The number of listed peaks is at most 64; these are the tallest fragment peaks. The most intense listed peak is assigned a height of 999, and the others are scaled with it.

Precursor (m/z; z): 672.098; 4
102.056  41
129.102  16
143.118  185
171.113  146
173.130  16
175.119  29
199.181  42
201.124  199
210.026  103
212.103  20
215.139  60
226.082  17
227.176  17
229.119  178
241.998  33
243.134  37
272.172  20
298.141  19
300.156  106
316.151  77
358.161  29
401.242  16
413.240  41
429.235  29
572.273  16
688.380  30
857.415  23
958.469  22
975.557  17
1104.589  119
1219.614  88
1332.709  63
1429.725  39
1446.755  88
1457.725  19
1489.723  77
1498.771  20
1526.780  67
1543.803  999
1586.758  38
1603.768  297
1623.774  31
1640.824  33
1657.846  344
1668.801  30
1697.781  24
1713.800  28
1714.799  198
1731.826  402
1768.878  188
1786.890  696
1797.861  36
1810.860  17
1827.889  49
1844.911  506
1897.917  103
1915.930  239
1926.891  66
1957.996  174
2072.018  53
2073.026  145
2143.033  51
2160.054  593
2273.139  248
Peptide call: AVEIISDIIQNSNLKEDDVERER
Posterior probability: 99%
Elemental formula: C112H189N33O43
Monoisotopic mass: 2684.3617 Da
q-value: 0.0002
Protein match: mitochondrial processing peptidase (ACA1_296910, L8HK40)
Protein positions: 152-174
Neutral mass: 2684.363 Da
Order taken from the database: A1-V2, S12-D18, V19-E22
Labelled peaks: y18 2160.054, y15 1844.911, y14 1731.826, y13 1603.768, y19 2273.139, int. IS 201.124, y14-NH3 1714.799, a2 143.118, int. VE 229.119, y16 1957.996, b2 171.113, y17 2073.026, b3 300.156, y12 1489.723, int. ISD 316.151, int. EI-CO 215.139, y18-NH3 2143.033, y15-NH3 1827.889, int. II-CO 199.181, b4 413.240, immonium E 102.056, int. EI 243.134, y5 688.380, y1 175.119, int. IISD 429.235, y14-H2O²⁺ 857.415, int. ISD-H2O 298.141, int. II 227.176, int. IS-CO 173.130

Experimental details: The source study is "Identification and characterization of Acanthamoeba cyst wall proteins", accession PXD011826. The sample was taken from Acanthamoeba castellanii str. Neff. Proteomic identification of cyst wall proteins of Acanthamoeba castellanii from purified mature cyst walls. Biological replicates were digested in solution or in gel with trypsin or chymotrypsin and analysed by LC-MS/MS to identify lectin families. Recorded for this sample: strain: Neff; material: purified mature cyst walls. Proteolytic enzyme: trypsin.